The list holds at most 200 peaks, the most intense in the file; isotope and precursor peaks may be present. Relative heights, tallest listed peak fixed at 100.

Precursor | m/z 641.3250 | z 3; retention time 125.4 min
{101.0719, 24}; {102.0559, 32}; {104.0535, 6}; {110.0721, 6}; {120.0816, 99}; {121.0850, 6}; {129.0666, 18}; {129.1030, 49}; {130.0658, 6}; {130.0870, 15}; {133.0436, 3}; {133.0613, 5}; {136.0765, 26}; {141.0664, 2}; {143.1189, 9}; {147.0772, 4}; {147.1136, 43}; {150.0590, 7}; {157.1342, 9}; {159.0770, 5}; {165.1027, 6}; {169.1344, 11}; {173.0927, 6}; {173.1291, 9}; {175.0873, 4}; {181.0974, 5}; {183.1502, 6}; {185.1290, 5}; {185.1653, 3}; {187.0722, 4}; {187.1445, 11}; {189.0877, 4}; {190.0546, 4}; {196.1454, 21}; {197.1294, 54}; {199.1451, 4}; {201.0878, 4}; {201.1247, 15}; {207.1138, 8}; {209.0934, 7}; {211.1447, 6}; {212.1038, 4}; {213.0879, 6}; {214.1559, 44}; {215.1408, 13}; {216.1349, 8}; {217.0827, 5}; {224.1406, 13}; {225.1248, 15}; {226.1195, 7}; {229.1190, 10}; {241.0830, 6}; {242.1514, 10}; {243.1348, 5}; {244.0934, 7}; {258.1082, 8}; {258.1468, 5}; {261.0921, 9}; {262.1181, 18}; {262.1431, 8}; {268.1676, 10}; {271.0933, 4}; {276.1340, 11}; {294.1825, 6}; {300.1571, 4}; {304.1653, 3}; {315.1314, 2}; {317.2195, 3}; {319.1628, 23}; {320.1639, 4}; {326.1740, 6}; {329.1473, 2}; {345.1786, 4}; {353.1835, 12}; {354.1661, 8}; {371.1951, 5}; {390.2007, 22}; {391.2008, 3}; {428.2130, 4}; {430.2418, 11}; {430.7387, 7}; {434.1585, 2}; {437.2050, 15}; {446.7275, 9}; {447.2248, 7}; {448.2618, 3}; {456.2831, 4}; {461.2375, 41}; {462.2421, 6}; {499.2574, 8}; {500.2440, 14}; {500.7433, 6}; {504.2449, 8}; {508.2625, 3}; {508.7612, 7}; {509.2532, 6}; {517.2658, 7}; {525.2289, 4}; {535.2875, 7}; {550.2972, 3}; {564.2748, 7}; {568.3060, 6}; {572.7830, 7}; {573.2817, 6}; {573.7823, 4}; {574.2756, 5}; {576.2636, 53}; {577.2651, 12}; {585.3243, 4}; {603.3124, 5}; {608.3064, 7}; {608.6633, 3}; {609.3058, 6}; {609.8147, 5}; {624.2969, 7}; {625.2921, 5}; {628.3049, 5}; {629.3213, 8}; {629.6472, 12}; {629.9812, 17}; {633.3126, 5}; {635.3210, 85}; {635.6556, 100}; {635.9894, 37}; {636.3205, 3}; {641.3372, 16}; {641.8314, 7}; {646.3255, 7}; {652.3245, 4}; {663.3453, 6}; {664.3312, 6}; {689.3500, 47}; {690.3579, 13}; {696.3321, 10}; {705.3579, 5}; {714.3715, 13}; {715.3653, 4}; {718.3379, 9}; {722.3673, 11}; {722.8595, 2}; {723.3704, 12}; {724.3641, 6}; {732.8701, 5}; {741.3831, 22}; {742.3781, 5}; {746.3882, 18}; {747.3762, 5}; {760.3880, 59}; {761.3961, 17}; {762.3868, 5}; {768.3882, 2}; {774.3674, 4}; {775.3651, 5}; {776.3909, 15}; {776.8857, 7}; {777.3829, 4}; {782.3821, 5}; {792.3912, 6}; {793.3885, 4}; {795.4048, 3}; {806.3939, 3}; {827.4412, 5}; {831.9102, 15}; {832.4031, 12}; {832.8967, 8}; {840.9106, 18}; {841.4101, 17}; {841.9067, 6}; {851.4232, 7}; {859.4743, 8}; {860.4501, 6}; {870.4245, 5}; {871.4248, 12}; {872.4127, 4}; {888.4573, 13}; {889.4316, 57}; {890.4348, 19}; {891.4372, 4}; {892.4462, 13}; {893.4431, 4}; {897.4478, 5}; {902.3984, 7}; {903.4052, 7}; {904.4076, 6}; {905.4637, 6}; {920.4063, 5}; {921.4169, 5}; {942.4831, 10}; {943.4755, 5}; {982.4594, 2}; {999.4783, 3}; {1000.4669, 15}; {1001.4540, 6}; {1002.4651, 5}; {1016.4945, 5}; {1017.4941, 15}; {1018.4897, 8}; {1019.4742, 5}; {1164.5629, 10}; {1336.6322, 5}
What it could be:
1) QIESKTAFQEALDAAGDK (near certain)
Mods: none; Precursor error: +5.3 ppm; Share of listed intensity explained: 63%; From protein: Thioredoxin (TXN, P10599); Protein positions: 4-21; Organism: Homo sapiens; Measured neutral mass: 1920.953 Da; Order not fixed by the main ion series: K5-A7
Fragment matches:
101.0719	a1
102.0559	immonium E
120.0816	immonium F
121.0850	immonium F iso1
129.0666	AG internal
129.1030	y1-H2O
130.0870	y1-NH3
147.1136	y1
157.1342	AL-CO internal
159.0770	DA-CO internal
173.0927	TA internal
185.1290	AL internal
187.0722	DA internal
189.0877	ES-CO internal
201.0878	EA internal
201.1247	LD-CO internal
214.1559	a2
215.1408	IE-CO internal
216.1349	SK internal
217.0827	ES internal
224.1406	b2-H2O
225.1248	b2-NH3
229.1190	LD internal
242.1514	b2
243.1348	IE internal
244.0934	AGD internal
258.1082	QE internal
262.1431	y2
276.1340	FQ internal
300.1571	ALD internal
315.1314	DAAG internal
319.1628	y3
320.1639	TAF internal
329.1473	QEA internal
345.1786	y7++
353.1835	b3-H2O
354.1661	b3-NH3
371.1951	b3
390.2007	y4
391.2008	y4 iso1
461.2375	y5
462.2421	y5 iso1
500.2440	y10-H2O++
500.7433	y10-H2O++ iso1
508.2625	b9-H2O++
508.7612	b9-NH3++
509.2532	y10++
568.3060	b5-H2O
572.7830	b10-H2O++
573.2817	b10-H2O++ iso1
573.7823	b10-H2O++ iso2
574.2756	y11-NH3++
576.2636	y6
577.2651	y6 iso1
608.3064	b11-H2O++
635.3210	precursor-H2O+++
635.6556	precursor-H2O+++ iso1
635.9894	precursor-H2O+++ iso2
636.3205	precursor-H2O+++ iso3
689.3500	y7
690.3579	y7 iso1
722.3673	b13-H2O++
722.8595	b13-NH3++
724.3641	y14-NH3++
732.8701	y14++
741.3831	b7-NH3
760.3880	y8
761.3961	y8 iso1
776.3909	y15++
776.8857	y15++ iso1
777.3829	y15++ iso2
831.9102	y16-H2O++
840.9106	y16++
841.4101	y16++ iso1
841.9067	y16++ iso2
871.4248	y9-H2O
872.4127	y9-NH3
888.4573	b8-NH3
889.4316	y9
890.4348	y9 iso1
891.4372	y9 iso2
897.4478	y17++
999.4783	y10-H2O
1000.4669	y10-NH3
1017.4941	y10
1018.4897	y10 iso1
1164.5629	y11

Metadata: Material from Homo sapiens was analysed. Conditions of this sample: material: colorectal tissue, microdissected cells (FFPE); clinical group: adenoma. The sample was digested using trypsin. Fragmented by HCD.